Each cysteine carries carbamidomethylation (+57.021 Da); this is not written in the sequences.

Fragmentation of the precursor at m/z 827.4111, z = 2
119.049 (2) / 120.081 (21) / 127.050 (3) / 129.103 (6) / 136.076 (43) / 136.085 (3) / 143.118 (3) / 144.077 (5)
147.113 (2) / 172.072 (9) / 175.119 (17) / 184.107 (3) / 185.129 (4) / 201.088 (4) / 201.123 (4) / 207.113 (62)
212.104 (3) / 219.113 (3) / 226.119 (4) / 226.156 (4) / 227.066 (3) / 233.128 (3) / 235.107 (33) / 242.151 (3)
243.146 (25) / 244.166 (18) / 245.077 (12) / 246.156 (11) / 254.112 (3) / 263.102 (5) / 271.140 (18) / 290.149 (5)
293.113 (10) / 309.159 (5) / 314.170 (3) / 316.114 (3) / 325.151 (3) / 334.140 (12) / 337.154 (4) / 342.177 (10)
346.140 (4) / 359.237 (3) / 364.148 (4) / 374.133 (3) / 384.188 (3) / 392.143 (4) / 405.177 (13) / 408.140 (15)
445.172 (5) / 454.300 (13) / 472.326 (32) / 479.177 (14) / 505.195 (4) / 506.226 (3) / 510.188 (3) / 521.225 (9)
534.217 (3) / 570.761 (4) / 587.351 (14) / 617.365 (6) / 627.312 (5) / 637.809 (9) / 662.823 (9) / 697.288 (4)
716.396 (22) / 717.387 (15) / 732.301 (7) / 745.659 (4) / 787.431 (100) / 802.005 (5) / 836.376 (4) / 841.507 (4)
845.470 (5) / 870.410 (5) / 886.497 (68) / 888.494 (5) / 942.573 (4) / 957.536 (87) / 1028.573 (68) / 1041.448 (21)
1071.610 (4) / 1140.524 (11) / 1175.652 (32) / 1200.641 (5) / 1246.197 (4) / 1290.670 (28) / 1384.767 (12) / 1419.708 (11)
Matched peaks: 175.119 -> y1, 246.156 -> y2, 359.237 -> y3, 472.326 -> y4, 587.351 -> y5, 716.396 -> y6, 787.431 -> y7, 886.497 -> y8, 957.536 -> y9, 1028.573 -> y10, 1175.652 -> y11, 1290.670 -> y12, 1419.708 -> y13, 235.107 -> b2, 364.148 -> b3, 479.177 -> b4, 697.288 -> b6, 346.140 -> b3-18, 207.113 -> a2, 185.129 -> int. IA, 201.088 -> int. AE, 219.113 -> int. FA, 227.066 -> int. ED-18, 242.151 -> int. AAV, 245.077 -> int. ED, 263.102 -> int. DF, 290.149 -> int. FAA, 293.113 -> int. YE, 316.114 -> int. AED, 334.140 -> int. DFA, 374.133 -> int. EDF-18, 392.143 -> int. EDF, 405.177 -> int. DFAA, 408.140 -> int. YED, 120.081 -> F immonium, 136.076 -> Y immonium
Rank 1: AYEDFAAVAEDLIAR
Estimated confidence: 0.99
Elemental formula: C74H112N18O25
Calculated mass: 1652.8046 Da
Precursor mass error: +1.8 ppm
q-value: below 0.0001
Observed mass: 1652.808 Da
Residues whose order the peaks leave open: A1-Y2

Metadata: Protein cleavage by trypsin. Fragmentation was carried out by HCD, with Q Exactive HF as the instrument.